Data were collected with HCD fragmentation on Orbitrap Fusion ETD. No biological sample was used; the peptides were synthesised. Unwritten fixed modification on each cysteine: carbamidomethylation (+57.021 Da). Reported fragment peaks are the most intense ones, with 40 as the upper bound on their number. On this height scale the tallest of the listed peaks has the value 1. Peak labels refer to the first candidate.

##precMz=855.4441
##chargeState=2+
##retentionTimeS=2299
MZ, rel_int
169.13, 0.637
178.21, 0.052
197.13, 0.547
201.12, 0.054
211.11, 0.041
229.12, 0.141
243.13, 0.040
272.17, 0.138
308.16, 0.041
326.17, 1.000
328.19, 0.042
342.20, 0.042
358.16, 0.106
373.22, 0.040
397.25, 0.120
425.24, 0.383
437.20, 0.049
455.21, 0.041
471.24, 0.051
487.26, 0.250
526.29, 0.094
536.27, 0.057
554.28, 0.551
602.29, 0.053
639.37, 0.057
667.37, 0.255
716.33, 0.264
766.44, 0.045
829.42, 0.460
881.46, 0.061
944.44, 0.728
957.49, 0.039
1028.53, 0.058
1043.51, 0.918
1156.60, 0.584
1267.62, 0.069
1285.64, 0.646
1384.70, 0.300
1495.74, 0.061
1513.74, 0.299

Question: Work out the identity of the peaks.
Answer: 169.13 [a2]; 197.13 [b2]; 201.12 [int VE-CO]; 211.11 [int VE-H2O]; 229.12 [int VE]; 243.13 [int EI]; 272.17 [y2]; 308.16 [b3-H2O]; 326.17 [b3]; 328.19 [int VEV]; 342.20 [int VEI]; 358.16 [int EVE]; 373.22 [y3]; 397.25 [a4]; 425.24 [b4]; 471.24 [int EVEI]; 487.26 [y4]; 526.29 [a5]; 536.27 [b5-H2O]; 554.28 [b5]; 602.29 [y5]; 639.37 [a6]; 667.37 [b6]; 716.33 [y6]; 766.44 [b7]; 829.42 [y7]; 881.46 [b8]; 944.44 [y8]; 1043.51 [y9]; 1156.60 [y10]; 1285.64 [y11]; 1384.70 [y12]; 1495.74 [y13-H2O]; 1513.74 [y13]

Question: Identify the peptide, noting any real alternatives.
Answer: PVEVEIVDINDNTPR (fairly high)

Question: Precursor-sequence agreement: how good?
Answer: The m/z calculates to 855.4389, so the error is +6.1 ppm.

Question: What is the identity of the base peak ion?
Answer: The annotation at m/z 326.17 is b3, which stands for the first 3 residues (PVE), charge 1+.

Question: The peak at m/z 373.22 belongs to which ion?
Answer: That peak, m/z 373.22, is y3: the last 3 residues (TPR), charge 1+.

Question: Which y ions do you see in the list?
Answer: y2, y3, y4, y5, y6, y7, y8, y9, y10, y11, y12 and y13.